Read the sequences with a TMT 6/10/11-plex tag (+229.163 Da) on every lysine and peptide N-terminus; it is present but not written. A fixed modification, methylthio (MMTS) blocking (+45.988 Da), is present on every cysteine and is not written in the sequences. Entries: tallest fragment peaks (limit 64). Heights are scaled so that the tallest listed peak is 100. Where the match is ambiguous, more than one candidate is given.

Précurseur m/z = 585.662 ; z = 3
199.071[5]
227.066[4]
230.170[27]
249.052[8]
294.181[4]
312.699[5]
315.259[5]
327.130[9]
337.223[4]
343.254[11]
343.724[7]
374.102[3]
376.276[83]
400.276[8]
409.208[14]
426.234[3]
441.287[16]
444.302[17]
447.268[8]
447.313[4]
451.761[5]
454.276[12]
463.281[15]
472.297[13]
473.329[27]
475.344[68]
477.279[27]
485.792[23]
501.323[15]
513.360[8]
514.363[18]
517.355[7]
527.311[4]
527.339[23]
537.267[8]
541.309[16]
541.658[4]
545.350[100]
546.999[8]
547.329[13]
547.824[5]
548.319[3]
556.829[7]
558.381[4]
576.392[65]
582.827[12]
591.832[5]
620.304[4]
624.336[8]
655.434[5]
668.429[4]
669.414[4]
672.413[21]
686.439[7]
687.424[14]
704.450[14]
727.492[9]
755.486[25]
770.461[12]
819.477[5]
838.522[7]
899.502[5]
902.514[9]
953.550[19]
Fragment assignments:
376.276	y1
475.344	y2
576.392	y3
704.450	y4
819.477	y5
343.254	b1
444.302	b2
545.350	b3
755.486	b5
558.381	y3-H2O
686.439	y4-H2O
687.424	y4-NH3
343.724	y4-H2O++
902.514	y6-H3PO4
451.761	y6-H3PO4++
556.829	y8-H3PO4++
527.339	b3-H2O
838.522	b6-H3PO4
953.550	b7-H3PO4
315.259	a1
517.355	a3
727.492	a5
230.170	tag ion
Potential peptides:
  ITTPLT[Phospho]DQTVK, 0.99
Modified residues: phosphorylation on T6
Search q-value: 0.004
From protein: Myosin-binding protein C, slow-type (Mybpc1, A0A571BEN1)
Protein positions: 422-432
Organism: Mus musculus
Neutral mass: 1753.964 Da

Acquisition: Organism: Mus musculus. The study asks how the natural compound Corylin delays aging in mice, using proteome, phosphoproteome and lysine acetylome profiling of quadriceps, kidney and liver from male and female mice. Young, aged, and aged Corylin-treated mice are compared, with samples multiplexed by TMT 10-plex labeling alongside a pooled reference channel. These runs are the phosphoproteome part. The sample: strain: C57BL/6J; material: quadriceps muscle; extract: TiO2 phosphopeptide enrichment (acetyl-lysine flow-through); sex: male; mixed groups: young, aged, aged + Corylin, pooled reference. The digestion used trypsin. These spectra were measured on Orbitrap Fusion Lumos.